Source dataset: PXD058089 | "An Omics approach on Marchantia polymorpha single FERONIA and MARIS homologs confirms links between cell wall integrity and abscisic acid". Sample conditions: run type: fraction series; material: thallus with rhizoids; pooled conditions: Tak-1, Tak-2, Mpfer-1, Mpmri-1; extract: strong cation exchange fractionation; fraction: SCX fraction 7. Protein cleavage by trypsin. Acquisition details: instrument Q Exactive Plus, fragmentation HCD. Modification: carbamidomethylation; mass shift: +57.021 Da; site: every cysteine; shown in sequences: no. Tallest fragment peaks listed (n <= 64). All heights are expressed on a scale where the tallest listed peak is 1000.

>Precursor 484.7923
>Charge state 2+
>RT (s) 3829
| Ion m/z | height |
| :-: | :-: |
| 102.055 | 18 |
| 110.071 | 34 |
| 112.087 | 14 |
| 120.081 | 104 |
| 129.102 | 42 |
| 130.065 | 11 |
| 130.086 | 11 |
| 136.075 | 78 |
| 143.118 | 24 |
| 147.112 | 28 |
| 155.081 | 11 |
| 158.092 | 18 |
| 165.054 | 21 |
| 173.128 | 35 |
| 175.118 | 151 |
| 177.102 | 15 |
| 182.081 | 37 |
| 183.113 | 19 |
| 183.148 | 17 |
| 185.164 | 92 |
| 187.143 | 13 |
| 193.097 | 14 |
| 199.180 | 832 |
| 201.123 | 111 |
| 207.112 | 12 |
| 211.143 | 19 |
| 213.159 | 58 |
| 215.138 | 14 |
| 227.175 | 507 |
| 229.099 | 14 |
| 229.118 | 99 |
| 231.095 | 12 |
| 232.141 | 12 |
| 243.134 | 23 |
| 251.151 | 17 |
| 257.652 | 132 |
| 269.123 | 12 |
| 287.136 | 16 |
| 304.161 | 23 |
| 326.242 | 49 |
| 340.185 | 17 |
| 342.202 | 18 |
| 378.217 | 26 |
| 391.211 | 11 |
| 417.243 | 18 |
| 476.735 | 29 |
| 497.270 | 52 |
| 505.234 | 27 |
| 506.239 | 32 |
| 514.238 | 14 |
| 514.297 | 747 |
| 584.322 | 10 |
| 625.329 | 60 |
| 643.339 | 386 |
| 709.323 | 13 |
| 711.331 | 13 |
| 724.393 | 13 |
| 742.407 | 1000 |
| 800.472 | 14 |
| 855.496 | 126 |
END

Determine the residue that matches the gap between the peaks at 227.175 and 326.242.
Gap of 99.067 observed, consistent with residue mass 99.068 for valine (V).

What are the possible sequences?
LLVEPLER
Match confidence: 0.99

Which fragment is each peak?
[(102.055, "imm E"), (112.087, "imm R-NH3"), (158.092, "y1-NH3+"), (175.118, "y1+"), (183.148, "int(PL-CO)"), (185.164, "int(LV-CO)"), (199.180, "a2+"), (201.123, "int(VE-CO)"), (211.143, "int(PL)"), (213.159, "int(LV)"), (215.138, "int(LE-CO)"), (227.175, "b2+"), (229.118, "int(VE)"), (243.134, "int(LE)"), (257.652, "y4++"), (287.136, "y2-NH3+"), (304.161, "y2+"), (326.242, "b3+"), (340.185, "int(EPL)"), (342.202, "int(LVE)"), (417.243, "y3+"), (497.270, "y4-NH3+"), (514.297, "y4+"), (625.329, "y5-H2O+"), (643.339, "y5+"), (724.393, "y6-H2O+"), (742.407, "y6+"), (855.496, "y7+")]

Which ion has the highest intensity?
It is y6+ at m/z 742.407: the last 6 residues (VEPLER), charge 1+.